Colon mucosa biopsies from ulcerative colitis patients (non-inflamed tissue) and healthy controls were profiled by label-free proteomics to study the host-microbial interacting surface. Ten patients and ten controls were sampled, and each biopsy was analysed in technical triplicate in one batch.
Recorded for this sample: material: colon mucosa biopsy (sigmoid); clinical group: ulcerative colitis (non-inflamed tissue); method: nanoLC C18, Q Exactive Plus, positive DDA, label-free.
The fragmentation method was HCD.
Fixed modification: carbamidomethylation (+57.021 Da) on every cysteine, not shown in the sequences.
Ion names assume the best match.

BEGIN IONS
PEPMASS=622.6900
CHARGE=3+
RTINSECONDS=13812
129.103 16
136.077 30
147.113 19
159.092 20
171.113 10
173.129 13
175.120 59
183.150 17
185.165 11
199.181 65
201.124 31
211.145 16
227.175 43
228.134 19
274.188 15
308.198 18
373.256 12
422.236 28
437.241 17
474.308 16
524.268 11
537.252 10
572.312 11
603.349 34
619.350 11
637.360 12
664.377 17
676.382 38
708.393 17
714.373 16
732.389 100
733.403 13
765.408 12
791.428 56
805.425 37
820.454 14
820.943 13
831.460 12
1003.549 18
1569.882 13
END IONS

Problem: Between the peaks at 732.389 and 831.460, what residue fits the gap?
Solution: The interval measures 99.071 and matches valine (V), residue mass 99.068.

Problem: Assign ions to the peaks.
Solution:
175.120 y1 +R
274.188 y2 +V
373.256 y3 +V
474.308 y4 +T
603.349 y5 +E
732.389 y6 +E
831.460 y7 +V
1003.549 y9 +AT
820.454 y15^2
227.175 b2 +LL
714.373 y6-H2O
199.181 a2
173.129 int SL-CO
183.150 int LP-CO
201.124 int SL
211.145 int LP
308.198 int LPP
437.241 int PPLE
637.360 int PPLESL

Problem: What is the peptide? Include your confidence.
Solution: LLPPLESLATVEETVVR [99%]

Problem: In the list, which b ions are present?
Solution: b2.

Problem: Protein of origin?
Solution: Serine/threonine-protein phosphatase 2A 65 kDa regulatory subunit A alpha isoform (PPP2R1A, P30153), residues 89 to 105.

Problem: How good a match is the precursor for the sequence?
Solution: -1.5 ppm, based on a calculated m/z of 622.6909.

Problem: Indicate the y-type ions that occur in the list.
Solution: y1, y2, y3, y4, y5, y6, y7, y9 and y15.